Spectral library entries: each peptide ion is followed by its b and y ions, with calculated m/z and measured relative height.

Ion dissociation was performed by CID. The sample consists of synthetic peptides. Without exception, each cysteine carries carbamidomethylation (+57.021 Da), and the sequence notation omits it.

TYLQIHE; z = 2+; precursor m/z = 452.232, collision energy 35
148.060(1) [y1]
265.118(39) [b2]
285.119(4) [y2]
320.177(2) [y5^2]
378.202(9) [b3]
398.203(8) [y3]
401.708(3) [y6^2]
506.261(3) [b4]
526.262(16) [y4]
619.345(2) [b5]
639.346(100) [y5]
756.404(2) [b6]
802.409(2) [y6]

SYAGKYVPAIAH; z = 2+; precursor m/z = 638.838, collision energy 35
227.114(16) [y2]
251.103(9) [b2]
304.182(4) [y6^2]
322.140(6) [b3]
340.198(6) [y3]
379.161(5) [b4]
411.235(3) [y4]
449.761(5) [y8^2]
469.243(4) [b9^2]
478.272(12) [y9^2]
507.256(12) [b5]
508.288(83) [y5]
513.790(43) [y10^2]
525.785(6) [b10^2]
561.303(4) [b11^2]
595.322(11) [y11^2]
607.356(36) [y6]
670.320(18) [b6]
769.388(56) [b7]
770.420(100) [y7]
866.441(2) [b8]
898.515(14) [y8]
937.478(15) [b9]
955.536(15) [y9]
1026.573(13) [y10]
1050.562(44) [b10]
1121.599(89) [b11]

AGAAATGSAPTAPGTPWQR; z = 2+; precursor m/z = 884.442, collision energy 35
342.177(1) [b5]
443.225(1) [b6]
586.310(25) [y4]
587.278(6) [b8]
658.315(17) [b9]
687.357(2) [y5]
713.857(3) [y14^2]
744.379(2) [y6]
749.376(2) [y15^2]
820.413(2) [y17^2]
841.432(95) [y7]
856.416(5) [b11]
912.469(10) [y8]
927.453(27) [b12]
1013.516(2) [y9]
1110.569(100) [y10]
1181.606(13) [y11]
1182.575(18) [b15]
1268.638(8) [y12]
1325.660(12) [y13]
1426.707(5) [y14]
1465.707(1) [b17]
1593.766(2) [b18]

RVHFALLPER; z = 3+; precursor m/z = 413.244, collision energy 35
175.119(5) [y1]
197.121(2) [b3^2]
201.111(8) [y3^2]
257.653(5) [y4^2]
270.656(43) [b4^2]
304.162(2) [y2]
306.174(83) [b5^2]
314.195(2) [y5^2]
349.713(6) [y6^2]
362.716(65) [b6^2]
393.236(39) [b3]
401.214(100) [y3]
419.258(13) [b7^2]
423.248(3) [y7^2]
514.298(31) [y4]
532.306(3) [b9^2]
540.304(6) [b4]
541.311(3) [y9^2]
611.341(20) [b5]
627.382(48) [y5]
698.420(11) [y6]
724.425(24) [b6]
837.509(4) [b7]

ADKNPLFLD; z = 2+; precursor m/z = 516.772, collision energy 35
187.071(7) [b2]
247.129(34) [y2]
315.166(7) [b3]
394.197(56) [y3]
423.740(5) [y7^2]
429.209(22) [b4]
450.253(100) [b8^2]
481.253(25) [y8^2]
507.281(44) [y4]
526.262(3) [b5]
604.334(26) [y5]
639.346(53) [b6]
718.377(21) [y6]
786.414(90) [b7]
846.472(16) [y7]
899.499(9) [b8]
961.499(2) [y8]

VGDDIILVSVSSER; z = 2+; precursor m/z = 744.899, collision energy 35
304.162(2) [y2]
387.151(5) [b4]
391.194(17) [y3]
478.226(30) [y4]
500.235(13) [b5]
577.294(22) [y5]
609.340(1) [y11^2]
613.319(19) [b6]
664.326(100) [y6]
666.854(2) [y12^2]
726.403(32) [b7]
763.394(52) [y7]
825.472(37) [b8]
876.479(58) [y8]
912.504(6) [b9]
989.563(46) [y9]
1011.572(3) [b10]
1098.604(7) [b11]
1102.647(4) [y10]
1217.674(1) [y11]

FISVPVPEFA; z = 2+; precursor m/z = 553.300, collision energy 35
237.123(8) [y2]
261.160(3) [b2]
447.260(13) [b4]
463.219(100) [y4]
544.313(74) [b5]
562.287(11) [y5]
643.381(57) [b6]
659.340(46) [y6]
758.408(1) [y7]
845.440(11) [y8]
869.477(12) [b8]
1016.545(3) [b9]

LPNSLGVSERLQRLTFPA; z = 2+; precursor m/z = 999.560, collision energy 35
334.176(6) [y3]
412.219(10) [b4]
525.303(6) [b5]
551.330(19) [y9^2]
582.325(6) [b6]
659.367(6) [y11^2]
681.393(13) [b7]
704.409(32) [y6]
708.902(16) [y12^2]
725.910(58) [b13^2]
737.412(19) [y13^2]
768.425(29) [b8]
782.452(13) [b14^2]
793.954(19) [y14^2]
832.468(58) [y7]
837.470(52) [y15^2]
894.492(52) [y16^2]
897.468(48) [b9]
906.510(100) [b16^2]
943.018(42) [y17^2]
945.552(65) [y8]
955.036(87) [b17^2]
1053.569(26) [b10]
1101.653(81) [y9]
1166.653(16) [b11]
1230.695(6) [y10]
1294.711(16) [b12]
1317.727(13) [y11]
1416.796(3) [y12]
1473.817(10) [y13]